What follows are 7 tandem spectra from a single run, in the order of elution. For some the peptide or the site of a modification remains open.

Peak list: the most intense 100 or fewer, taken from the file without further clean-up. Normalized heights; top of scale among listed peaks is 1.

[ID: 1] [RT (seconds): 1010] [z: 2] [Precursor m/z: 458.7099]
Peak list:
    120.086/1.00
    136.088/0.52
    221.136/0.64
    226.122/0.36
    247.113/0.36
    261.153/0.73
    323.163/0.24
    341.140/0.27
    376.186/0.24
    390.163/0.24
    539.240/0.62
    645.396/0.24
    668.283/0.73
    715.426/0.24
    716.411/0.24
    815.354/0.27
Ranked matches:
1. TFEYN(deam)NK	95%
Explained peaks:
y2 +NK: 261.153
y4 +YN(deam): 539.240
y5 +E: 668.283
y6 +F: 815.354

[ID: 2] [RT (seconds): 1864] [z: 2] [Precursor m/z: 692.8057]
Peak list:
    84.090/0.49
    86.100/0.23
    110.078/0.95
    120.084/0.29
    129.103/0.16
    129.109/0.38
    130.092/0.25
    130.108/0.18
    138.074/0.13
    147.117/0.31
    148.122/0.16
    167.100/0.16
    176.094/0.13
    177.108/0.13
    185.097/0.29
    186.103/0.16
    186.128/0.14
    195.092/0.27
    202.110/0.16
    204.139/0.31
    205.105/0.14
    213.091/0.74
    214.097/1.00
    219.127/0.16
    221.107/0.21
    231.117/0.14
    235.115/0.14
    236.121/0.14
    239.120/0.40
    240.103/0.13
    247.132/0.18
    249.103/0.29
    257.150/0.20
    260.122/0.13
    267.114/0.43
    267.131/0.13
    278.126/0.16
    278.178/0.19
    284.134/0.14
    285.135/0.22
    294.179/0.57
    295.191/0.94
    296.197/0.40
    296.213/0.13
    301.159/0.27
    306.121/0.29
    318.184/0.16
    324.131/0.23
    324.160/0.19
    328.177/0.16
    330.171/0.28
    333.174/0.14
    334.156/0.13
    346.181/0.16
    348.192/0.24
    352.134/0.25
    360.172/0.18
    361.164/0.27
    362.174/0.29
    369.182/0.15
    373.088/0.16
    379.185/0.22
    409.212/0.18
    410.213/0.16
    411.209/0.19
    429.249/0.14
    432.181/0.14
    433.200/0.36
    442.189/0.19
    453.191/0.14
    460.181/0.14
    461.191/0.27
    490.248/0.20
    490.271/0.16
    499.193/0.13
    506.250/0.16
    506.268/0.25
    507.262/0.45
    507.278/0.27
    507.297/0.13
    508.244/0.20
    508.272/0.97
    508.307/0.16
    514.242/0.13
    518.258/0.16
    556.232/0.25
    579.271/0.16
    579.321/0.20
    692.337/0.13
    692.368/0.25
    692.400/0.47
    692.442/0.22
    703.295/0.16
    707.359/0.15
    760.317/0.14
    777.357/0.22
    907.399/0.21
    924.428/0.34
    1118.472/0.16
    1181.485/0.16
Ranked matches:
1. HEGHFGFN(-nh3)ASNGK	25%
2. HEGHFGFNASN(-nh3)GK	15%
Positional isomers that this scan does not fully resolve.
Explained peaks for the leading candidate:
y8: 777.357
y9 +F: 924.428
b2 +HE: 267.114
b3 +G: 324.131
b4 +H: 461.191
b11: 1181.485
y1-H2O: 129.103
y6-NH3: 556.232
y9-NH3: 907.399
b2-H2O: 249.103
b3-H2O: 306.121
a4: 433.200

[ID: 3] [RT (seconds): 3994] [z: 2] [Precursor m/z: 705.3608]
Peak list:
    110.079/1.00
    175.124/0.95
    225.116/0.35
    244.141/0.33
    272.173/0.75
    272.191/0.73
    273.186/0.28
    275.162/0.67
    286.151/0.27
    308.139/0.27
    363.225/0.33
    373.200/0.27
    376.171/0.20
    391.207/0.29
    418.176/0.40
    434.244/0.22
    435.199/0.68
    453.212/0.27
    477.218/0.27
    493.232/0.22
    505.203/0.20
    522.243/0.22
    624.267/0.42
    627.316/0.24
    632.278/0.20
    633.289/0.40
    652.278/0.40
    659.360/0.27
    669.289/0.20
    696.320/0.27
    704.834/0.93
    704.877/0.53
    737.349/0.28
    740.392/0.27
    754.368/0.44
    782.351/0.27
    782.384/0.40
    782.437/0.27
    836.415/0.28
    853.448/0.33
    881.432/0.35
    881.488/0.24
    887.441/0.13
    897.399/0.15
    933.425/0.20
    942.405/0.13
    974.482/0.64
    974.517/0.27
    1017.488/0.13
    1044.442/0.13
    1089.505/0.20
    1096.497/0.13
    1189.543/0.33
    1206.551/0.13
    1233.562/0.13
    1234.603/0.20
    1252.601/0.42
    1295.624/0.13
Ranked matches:
1. RYDSFIVHSER selected as M+1	99%
Explained peaks:
y5: 627.316
y6 +I: 740.392
y8 +SF: 974.517
y10 +YD: 1252.601
b3 +RYD: 435.199
b5 +SF: 669.289
b6 +I: 782.384
b10: 1234.603
y2-H2O: 286.151
b3-NH3: 418.176
b4-NH3: 505.203
b5-NH3: 652.278
internal-VHSE: 453.212

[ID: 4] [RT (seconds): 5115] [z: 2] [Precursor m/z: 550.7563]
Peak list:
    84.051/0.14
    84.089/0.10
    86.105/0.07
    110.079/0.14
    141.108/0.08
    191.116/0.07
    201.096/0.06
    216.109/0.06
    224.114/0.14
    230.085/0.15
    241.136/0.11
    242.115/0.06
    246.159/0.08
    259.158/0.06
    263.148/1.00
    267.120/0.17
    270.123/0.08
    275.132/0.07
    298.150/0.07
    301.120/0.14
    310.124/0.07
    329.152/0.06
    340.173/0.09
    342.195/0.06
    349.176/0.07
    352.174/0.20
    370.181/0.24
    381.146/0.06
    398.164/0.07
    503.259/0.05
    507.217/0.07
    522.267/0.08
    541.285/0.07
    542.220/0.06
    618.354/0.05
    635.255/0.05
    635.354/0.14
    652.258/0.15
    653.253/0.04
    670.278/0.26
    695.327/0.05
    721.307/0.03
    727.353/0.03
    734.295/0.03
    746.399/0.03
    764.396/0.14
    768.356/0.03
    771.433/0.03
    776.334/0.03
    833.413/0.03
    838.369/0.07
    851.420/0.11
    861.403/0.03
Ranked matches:
1. ANDPGSQPAPF	80%
Explained peaks:
b4: 398.164
b6 +GS: 542.220
b7 +Q: 670.278
b9 +PA: 838.369
b4-NH3: 381.146
b7-NH3: 653.253

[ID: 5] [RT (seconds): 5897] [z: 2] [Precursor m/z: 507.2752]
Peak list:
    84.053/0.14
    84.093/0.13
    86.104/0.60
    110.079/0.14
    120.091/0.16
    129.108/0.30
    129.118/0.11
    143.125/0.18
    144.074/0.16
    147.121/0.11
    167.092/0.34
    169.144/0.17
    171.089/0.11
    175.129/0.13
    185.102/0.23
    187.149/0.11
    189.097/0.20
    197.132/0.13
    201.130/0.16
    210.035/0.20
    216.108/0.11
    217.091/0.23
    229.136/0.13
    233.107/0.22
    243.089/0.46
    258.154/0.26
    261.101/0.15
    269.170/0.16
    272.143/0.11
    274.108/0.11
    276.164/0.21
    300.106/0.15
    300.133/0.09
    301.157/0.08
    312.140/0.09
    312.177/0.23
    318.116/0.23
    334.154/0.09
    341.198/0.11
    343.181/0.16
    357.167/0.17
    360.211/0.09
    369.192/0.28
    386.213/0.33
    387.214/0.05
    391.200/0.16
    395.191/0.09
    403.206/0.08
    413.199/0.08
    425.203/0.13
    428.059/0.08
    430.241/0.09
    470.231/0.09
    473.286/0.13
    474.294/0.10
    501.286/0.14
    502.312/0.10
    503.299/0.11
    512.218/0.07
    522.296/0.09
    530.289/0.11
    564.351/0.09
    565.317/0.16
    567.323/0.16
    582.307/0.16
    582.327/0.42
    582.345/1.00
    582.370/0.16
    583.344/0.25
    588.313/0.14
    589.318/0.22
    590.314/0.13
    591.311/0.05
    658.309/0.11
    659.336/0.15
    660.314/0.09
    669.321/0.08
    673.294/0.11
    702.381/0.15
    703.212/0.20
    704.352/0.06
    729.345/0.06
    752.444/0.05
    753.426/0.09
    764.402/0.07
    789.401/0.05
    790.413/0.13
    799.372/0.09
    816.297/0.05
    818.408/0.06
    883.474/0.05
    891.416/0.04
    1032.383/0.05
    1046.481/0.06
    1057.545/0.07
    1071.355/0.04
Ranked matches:
1. EMGIPVGPGR selected as M+1	75%
Explained peaks:
y4: 386.213
y6 +PV: 582.327
y8 +GI: 752.444
y9 +M: 883.474
b3 +EMG: 318.116
y4-NH3: 369.192
y6-NH3: 565.317
b3-H2O: 300.106
y4 M+1: 387.214

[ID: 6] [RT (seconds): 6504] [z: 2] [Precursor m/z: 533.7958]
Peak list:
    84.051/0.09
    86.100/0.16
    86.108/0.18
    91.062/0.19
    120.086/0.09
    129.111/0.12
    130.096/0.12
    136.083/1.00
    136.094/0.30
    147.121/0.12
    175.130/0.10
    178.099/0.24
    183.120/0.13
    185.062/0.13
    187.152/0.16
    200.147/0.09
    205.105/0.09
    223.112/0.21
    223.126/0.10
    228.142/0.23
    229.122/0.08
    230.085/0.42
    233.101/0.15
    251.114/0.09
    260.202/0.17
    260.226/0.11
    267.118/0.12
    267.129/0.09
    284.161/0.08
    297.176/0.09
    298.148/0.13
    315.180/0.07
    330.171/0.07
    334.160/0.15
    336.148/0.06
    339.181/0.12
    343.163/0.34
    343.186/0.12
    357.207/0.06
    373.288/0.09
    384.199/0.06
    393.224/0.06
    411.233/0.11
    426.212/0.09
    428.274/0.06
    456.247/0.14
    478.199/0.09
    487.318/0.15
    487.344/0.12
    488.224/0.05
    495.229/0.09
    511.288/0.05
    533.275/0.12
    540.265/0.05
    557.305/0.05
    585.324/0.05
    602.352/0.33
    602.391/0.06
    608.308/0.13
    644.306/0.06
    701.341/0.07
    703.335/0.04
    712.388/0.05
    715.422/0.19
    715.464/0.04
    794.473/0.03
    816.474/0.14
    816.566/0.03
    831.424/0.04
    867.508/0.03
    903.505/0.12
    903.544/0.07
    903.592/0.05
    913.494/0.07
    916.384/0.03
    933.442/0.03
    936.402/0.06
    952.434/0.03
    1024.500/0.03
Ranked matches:
1. YSTLN(deam)NLIK	95%
Explained peaks:
y2 +IK: 260.202
y3 +L: 373.288
y4 +N: 487.318
y5 +N(deam): 602.352
y6 +L: 715.422
y7 +T: 816.474
y8 +S: 903.505
y5-NH3: 585.324
a2: 223.112

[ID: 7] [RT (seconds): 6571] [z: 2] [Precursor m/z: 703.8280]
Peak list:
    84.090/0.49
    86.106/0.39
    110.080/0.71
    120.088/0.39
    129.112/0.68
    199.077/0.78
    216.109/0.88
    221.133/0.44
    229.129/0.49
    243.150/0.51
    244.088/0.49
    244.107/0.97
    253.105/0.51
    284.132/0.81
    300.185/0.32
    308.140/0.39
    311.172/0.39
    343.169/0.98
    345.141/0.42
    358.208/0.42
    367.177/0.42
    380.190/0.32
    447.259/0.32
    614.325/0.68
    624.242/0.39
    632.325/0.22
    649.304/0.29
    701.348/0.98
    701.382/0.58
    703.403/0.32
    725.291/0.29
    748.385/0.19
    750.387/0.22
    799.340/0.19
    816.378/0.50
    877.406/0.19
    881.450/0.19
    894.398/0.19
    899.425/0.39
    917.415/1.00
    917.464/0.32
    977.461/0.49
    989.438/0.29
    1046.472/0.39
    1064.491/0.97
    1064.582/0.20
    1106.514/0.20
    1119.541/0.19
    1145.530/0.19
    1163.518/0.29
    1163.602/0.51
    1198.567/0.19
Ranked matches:
1. NEVFTDSAN(-nh3)GITR	70%
Explained peaks:
y6: 614.325
y7 +S: 701.348
y8 +D: 816.378
y9 +T: 917.415
y10 +F: 1064.491
b2 +NE: 244.088
y8-NH3: 799.340
y9-H2O: 899.425
y10-H2O: 1046.472
y11-H2O: 1145.530
immonium R: 129.112

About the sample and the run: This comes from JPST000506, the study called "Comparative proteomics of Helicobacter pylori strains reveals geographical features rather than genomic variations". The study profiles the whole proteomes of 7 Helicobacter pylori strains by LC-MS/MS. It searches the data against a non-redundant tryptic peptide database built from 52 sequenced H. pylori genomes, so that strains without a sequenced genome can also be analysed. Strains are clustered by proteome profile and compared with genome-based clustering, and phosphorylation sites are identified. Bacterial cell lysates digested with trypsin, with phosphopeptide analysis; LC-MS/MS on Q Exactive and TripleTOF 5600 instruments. Recorded for this sample: organism: Helicobacter pylori. Protease used: trypsin.